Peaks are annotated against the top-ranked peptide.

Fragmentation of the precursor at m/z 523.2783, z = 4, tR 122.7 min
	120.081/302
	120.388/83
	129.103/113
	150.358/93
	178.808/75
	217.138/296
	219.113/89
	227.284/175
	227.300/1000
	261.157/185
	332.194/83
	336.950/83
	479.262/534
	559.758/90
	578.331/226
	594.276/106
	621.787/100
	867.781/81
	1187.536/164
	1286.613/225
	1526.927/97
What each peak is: 261.157 y2, 332.194 y3, 479.262 y4, 578.331 y5, 1187.536 b10, 594.276 b10(2+), 1286.613 b11, 129.103 y1-H2O, 217.138 a2, 219.113 FA internal, 120.081 immonium F
Interpretation: MLNEDELRDAVLLVFANK
Assignment confidence: very likely
Competing matches: none
Monoisotopic mass: 2089.0878 Da
Share of listed intensity explained: 55%
Bonds covered: 6 of 17
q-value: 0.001
Neutral mass: 2089.084 Da

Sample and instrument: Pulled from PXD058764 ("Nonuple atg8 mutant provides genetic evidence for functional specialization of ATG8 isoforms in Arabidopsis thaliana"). The sample analysed here came from Arabidopsis thaliana. Recorded for this sample: strain: Col-0; material: seedlings, 7-day-old; extract: streptavidin pull-down of biotinylated proteins, on-bead trypsin digest. The proteins had been digested by trypsin. Mass spectrometer: Orbitrap Exploris 480. Fragmentation method: HCD.